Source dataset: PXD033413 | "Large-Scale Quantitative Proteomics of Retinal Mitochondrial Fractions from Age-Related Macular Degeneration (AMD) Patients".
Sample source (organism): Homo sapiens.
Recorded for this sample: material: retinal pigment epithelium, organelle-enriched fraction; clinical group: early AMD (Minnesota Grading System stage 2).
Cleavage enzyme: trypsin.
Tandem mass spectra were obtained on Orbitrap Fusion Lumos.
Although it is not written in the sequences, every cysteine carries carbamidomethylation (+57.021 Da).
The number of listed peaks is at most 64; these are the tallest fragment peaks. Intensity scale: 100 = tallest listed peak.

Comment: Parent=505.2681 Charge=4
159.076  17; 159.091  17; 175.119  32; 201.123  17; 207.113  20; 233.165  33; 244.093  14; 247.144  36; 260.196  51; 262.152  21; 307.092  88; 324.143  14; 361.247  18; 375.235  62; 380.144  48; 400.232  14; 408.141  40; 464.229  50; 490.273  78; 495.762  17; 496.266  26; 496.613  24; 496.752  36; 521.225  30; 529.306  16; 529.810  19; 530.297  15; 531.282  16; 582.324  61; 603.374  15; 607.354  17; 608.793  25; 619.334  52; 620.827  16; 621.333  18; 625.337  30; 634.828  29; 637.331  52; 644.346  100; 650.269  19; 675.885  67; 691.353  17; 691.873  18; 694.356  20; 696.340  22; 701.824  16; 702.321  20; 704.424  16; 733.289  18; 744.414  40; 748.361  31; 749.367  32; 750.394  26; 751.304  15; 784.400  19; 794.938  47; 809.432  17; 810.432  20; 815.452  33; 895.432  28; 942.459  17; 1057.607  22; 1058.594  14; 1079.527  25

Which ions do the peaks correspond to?
y1 +R: 175.119
y2 +S: 262.152
y3 +L: 375.235
y5 +FD: 637.331
y9: 1057.607
y9²⁺: 529.306
y10²⁺ +R: 607.354
y11²⁺ +H: 675.885
y12²⁺ +H: 744.414
y12³⁺: 496.613
y13²⁺ +T: 794.938
y13³⁺: 530.297
y15³⁺ +GV: 582.324
y16³⁺ +E: 625.337
y17³⁺ +G: 644.346
b12²⁺: 634.828
internal GEG: 244.093
y9²⁺ isotope: 529.810

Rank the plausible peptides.
SGEGVTHHRPPLLFDLSR
Chance of being right: 99%

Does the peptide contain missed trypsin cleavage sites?
Missed cleavages: none.

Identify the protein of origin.
Arylsulfatase D (ARSD, P51689), residues 504 to 521.

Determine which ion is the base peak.
The peak at m/z 644.346 is assigned to y17³⁺, which represents the last 17 residues (GEGVTHHRPPLLFDLSR), charge 3+.

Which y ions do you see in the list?
y1, y2, y3, y5, y9, y10, y11, y12, y13, y15, y16 and y17.